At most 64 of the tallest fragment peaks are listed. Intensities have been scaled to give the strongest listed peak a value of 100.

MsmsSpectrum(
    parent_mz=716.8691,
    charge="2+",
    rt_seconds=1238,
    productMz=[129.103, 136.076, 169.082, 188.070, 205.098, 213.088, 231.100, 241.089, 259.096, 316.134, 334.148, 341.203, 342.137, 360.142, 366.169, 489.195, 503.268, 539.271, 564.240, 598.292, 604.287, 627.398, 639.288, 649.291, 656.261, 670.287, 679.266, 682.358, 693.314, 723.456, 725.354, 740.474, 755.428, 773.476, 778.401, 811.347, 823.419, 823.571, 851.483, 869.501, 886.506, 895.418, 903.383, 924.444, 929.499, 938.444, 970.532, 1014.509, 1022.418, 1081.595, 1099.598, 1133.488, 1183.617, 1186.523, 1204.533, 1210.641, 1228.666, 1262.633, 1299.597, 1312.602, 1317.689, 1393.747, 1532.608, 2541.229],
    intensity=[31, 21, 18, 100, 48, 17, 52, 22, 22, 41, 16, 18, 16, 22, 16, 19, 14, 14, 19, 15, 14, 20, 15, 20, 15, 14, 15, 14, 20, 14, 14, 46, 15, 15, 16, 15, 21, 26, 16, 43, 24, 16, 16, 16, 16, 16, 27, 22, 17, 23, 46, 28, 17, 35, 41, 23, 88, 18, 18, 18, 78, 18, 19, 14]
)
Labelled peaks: 205.098 is y1 +W; 334.148 is y2 +E; 564.240 is y4 +TE; 1262.633 is y10; 627.398 is b6; 740.474 is b7 +L; 869.501 is b8 +E; 970.532 is b9 +T; 1099.598 is b10 +E; 1228.666 is b11 +E; 316.134 is y2-H2O; 723.456 is b7-NH3; 851.483 is b8-H2O; 1081.595 is b10-H2O; 1210.641 is b11-H2O; 342.137 is internal ETE-H2O; 360.142 is internal ETE
Ranked matches:
  VAKLNTLETEEW | 99%
Modifications: none
Elemental formula: C64H101N15O22
Precursor mass error: -0.6 ppm
Share of listed intensity explained: 33%
Bonds covered: 7 of 11
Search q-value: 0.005
Source protein: Tyrosine-protein kinase Lyn (LYN, P07948)
Residues: 118-129
Taxon: Homo sapiens
Neutral mass: 1431.724 Da
Stretches of unproven order: V1-A2, K3-T6

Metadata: Sample species: Homo sapiens. The spectra come from peptides that were not subjected to protease digestion. Mass spectrometer used: TripleTOF 5600.